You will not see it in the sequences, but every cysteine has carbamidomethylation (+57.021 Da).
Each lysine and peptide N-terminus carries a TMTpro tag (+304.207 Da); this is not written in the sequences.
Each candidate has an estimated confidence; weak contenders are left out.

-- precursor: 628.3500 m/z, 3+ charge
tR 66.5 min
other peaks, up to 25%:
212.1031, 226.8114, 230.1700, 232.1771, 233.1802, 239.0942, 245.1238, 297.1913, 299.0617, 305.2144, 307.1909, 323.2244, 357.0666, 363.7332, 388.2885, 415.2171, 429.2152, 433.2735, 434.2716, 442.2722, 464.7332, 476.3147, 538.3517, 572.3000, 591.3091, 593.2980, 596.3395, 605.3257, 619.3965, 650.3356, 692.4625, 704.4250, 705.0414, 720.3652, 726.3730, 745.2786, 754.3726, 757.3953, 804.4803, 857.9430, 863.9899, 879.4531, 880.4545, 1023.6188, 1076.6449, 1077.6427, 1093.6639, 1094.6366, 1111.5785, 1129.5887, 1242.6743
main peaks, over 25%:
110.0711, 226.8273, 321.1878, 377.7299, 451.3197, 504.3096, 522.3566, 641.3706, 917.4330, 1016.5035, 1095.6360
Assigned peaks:
| m/z | ion |
|---|---|
| 591.3091 | y_5 |
| 754.3726 | y_6 +Y |
| 917.4330 | y_7 +Y |
| 1016.5035 | y_8 +V |
| 1129.5887 | y_9 +I |
| 1242.6743 | y_10 +L |
| 433.2735 | b_2 +AG |
| 504.3096 | b_3 +A |
| 641.3706 | b_4 +H |
| 321.1878 | b_4²⁺ |
| 377.7299 | b_5²⁺ +L |
| 434.2716 | b_6²⁺ +I |
| 245.1238 | y_2-NH3 |
| 1111.5785 | y_9-H2O |
| 476.3147 | a_3 |
| 110.0711 | immonium H |
| 305.2144 | whole tag |
Ranked matches:
  AGAHLIVYYTEVSR | high
Formula: C80[13C]7H136N20[15N]2O24 | Calculated monoisotopic mass: 1882.0273 Da | Source protein: Zinc ribbon domain-containing protein (Bd3217, Q6MIE4) | Position in protein: 153-166 | Protein's organism: Bdellovibrio bacteriovorus | Measured neutral mass: 1882.028 Da

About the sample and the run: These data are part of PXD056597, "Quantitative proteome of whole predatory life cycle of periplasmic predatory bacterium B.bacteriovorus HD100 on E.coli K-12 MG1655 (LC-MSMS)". Sampled organism(s): Bdellovibrio bacteriovorus HD100. Sample details: strain: HD100 and K-12 MG1655; material: cell pellet; genotype: wild type; medium: Ca/HEPES buffer. Peptides were produced with trypsin as the protease. Instrument | Orbitrap Fusion Lumos.